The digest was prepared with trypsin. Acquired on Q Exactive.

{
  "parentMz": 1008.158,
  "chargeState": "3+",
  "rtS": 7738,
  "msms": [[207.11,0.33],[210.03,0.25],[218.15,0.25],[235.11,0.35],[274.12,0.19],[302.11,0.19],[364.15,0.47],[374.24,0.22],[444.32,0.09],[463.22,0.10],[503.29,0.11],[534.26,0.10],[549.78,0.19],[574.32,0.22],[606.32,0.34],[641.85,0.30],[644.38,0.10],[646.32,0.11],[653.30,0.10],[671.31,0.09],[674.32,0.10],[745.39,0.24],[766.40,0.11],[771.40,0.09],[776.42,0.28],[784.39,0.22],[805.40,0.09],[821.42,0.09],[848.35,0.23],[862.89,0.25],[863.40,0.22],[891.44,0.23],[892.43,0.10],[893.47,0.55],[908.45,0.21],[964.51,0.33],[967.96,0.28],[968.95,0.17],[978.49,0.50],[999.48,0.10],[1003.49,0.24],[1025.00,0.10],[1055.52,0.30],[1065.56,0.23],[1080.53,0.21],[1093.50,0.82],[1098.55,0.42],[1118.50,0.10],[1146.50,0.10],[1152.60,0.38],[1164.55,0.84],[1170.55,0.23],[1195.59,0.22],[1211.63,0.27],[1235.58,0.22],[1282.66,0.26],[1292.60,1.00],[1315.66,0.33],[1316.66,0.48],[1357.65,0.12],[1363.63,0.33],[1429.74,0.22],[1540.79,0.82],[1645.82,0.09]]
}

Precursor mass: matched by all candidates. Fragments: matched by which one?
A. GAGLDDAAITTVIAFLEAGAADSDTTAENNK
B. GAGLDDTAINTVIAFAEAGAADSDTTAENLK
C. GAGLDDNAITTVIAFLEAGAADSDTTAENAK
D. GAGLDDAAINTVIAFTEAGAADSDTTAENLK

D
In terms of matched b and y ions, the counts are 2 for A, 11 for B, 2 for C and 18 for D.

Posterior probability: 99%
Interpreted peaks: y3 at 374.24, y4 at 503.29, y5 at 574.32, b8-H2O at 653.30, b8 at 671.31, y7 at 776.42, b9 at 784.39, y8 at 891.44, y9 at 978.49, b11 at 999.48, y20-H2O²⁺ at 1003.49, b12-H2O at 1080.53, y10 at 1093.50, b12 at 1098.55, y11 at 1164.55, b13 at 1211.63, y12 at 1235.58, b14 at 1282.66, y13 at 1292.60, y14 at 1363.63, b15 at 1429.74